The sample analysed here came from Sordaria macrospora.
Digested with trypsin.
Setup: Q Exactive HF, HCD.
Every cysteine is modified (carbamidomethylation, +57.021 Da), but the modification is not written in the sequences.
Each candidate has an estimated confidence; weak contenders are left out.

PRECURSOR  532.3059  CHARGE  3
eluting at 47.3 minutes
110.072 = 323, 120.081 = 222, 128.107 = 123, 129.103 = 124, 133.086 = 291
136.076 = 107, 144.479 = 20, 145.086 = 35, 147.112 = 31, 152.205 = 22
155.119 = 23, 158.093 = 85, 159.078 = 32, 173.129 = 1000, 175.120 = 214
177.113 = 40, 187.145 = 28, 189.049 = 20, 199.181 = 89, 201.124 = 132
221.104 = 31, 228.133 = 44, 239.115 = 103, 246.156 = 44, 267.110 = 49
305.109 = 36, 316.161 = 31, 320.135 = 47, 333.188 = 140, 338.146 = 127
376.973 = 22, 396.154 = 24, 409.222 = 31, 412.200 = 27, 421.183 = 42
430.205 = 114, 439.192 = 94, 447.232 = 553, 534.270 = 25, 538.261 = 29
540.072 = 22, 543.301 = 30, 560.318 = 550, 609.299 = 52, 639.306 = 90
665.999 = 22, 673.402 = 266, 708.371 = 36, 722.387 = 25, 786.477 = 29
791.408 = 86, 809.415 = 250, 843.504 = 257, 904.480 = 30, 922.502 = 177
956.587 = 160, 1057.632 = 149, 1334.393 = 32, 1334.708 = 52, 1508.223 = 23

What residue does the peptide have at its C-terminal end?
That is arginine (R).

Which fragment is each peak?
175.120 [y1 +R], 246.156 [y2 +A], 333.188 [y3 +S], 447.232 [y4 +N], 560.318 [y5 +L], 673.402 [y6 +L], 786.477 [y7 +L], 843.504 [y8 +G], 956.587 [y9 +L], 1057.632 [y10 +T], 201.124 [b2 +TV], 538.261 [b5 +AEH], 639.306 [b6 +T], 809.415 [b8 +LG], 922.502 [b9 +L], 158.093 [y1-NH3], 316.161 [y3-NH3], 430.205 [y4-NH3], 791.408 [b8-H2O], 904.480 [b9-H2O], 173.129 [a2], 221.104 [int. HT-H2O], 228.133 [int. LN], 239.115 [int. HT], 267.110 [int. EH], 320.135 [int. AEH-H2O], 338.146 [int. AEH], 409.222 [int. HTLG], 439.192 [int. AEHT], 110.072 [H immonium]

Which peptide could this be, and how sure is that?
TVAEHTLGLLLNSAR - confident

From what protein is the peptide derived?
D-isomer specific 2-hydroxyacid dehydrogenase NAD-binding domain-containing protein (SMACR_09303, A0A8S8ZUD4), residues 125 to 139.

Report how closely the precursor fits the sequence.
Expected m/z 532.3019; deviation +7.5 ppm.

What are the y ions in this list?
y1, y2, y3, y4, y5, y6, y7, y8, y9 and y10.

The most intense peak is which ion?
Ion: a2. m/z: 173.129. Corresponds to the first 2 residues (TV), charge 1+, minus CO.